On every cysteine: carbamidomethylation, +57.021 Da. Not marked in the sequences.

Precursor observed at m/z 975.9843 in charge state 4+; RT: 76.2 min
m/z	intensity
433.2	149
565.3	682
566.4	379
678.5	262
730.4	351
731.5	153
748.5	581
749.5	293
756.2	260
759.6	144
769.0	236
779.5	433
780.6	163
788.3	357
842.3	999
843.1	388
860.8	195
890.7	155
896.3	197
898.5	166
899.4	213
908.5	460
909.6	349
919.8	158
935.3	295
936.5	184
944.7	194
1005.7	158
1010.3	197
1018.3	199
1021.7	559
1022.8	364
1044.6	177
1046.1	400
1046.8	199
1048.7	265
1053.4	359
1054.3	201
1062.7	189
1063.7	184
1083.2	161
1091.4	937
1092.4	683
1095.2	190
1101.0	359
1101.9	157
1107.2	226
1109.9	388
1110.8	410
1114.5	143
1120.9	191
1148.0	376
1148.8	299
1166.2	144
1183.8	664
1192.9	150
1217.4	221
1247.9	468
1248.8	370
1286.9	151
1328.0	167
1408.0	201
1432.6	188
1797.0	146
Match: TAPYPAFPTDM[Oxidation]QAQFISLNAIAEGTGAVIETIFENR picked at isotope +1 (confidence 25%); TAPYPAFPTDM[Oxidation]Q[Deamidated]AQFISLNAIAEGTGAVIETIFENR (confidence 20%); TAPYPAFPTDM[Oxidation]QAQFISLN[Deamidated]AIAEGTGAVIETIFENR (confidence 20%); TAPYPAFPTDM[Oxidation]QAQ[Deamidated]FISLNAIAEGTGAVIETIFENR (confidence 10%); something unlisted (confidence 25%)
Peak assignments (first sequence):
y4	565.3
y5 +I	678.5
y6 +T	779.5
y7 +E	908.5
y8 +I	1021.7
y9 +V	1120.9
y16++	860.8
y17++ +A	896.3
y20++ +SLN	1053.4
y21++ +I	1109.9
b4	433.2
b7 +PAF	748.5
b20++	1091.4
b21++ +I	1148.0
y7-H2O	890.7
b7-H2O	730.4
b19-H2O++	1046.8
b7-H2O isotope	731.5
b7 isotope	749.5
y6 isotope	780.6
y8 isotope	1022.8

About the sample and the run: Protease for the digest: trypsin. MS2 resolution: low (0.5 m/z tolerance).